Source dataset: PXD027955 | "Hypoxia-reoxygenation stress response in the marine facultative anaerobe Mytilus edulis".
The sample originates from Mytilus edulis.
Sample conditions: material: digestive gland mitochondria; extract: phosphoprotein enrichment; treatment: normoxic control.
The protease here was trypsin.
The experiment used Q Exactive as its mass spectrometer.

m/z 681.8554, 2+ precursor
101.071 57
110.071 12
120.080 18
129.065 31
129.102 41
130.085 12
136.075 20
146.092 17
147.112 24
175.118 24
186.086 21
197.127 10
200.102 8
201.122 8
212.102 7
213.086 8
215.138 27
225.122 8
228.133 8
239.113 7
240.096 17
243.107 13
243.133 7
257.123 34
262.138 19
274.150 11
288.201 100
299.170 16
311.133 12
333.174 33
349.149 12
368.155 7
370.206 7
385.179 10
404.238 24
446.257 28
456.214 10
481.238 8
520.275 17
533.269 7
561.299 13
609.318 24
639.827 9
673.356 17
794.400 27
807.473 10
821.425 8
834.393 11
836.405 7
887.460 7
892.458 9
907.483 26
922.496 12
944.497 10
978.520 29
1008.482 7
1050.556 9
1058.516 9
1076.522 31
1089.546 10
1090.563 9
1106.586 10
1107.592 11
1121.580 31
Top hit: AGQQALNAYLADK, high, 99%
Formula: C59H95N17O20
Calculated mass: 1361.6939 Da
Mass error: +1.7 ppm
Intensity explained: 47%
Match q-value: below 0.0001
Source protein: EEF1B (MEDL_3628, A0A8S3PWJ8)
Protein's organism: Mytilus edulis
Stretches of unproven order: A1-G2, N7-A8
Peak identities:
101.071 57 a2+
110.071 12 ?
120.080 18 ?
129.065 31 b2+
129.102 41 y1-H2O+
130.085 12 y1-NH3+
136.075 20 Imm-Y
146.092 17 ?
147.112 24 y1+
175.118 24 ?
186.086 21 ?
197.127 10 ?
200.102 8 ?
201.122 8 ?
212.102 7 ?
213.086 8 ?
215.138 27 ?
225.122 8 ?
228.133 8 ?
239.113 7 b3-H2O+
240.096 17 b3-NH3+
243.107 13 ?
243.133 7 ?
257.123 34 b3+
262.138 19 y2+
274.150 11 ?
288.201 100 ?
299.170 16 internal ALN
311.133 12 ?
333.174 33 y3+
349.149 12 internal NAY
368.155 7 b4-NH3+
370.206 7 internal ALNA
385.179 10 b4+
404.238 24 ?
446.257 28 y4+
456.214 10 b5+
481.238 8 ?
520.275 17 ?
533.269 7 ?
561.299 13 ?
609.318 24 y5+
639.827 9 ?
673.356 17 ?
794.400 27 y7+
807.473 10 ?
821.425 8 ?
834.393 11 ?
836.405 7 ?
887.460 7 ?
892.458 9 ?
907.483 26 y8+
922.496 12 ?
944.497 10 ?
978.520 29 y9+
1008.482 7 ?
1050.556 9 ?
1058.516 9 ?
1076.522 31 ?
1089.546 10 y10-NH3+
1090.563 9 ?
1106.586 10 y10+
1107.592 11 y10+ M+1
1121.580 31 ?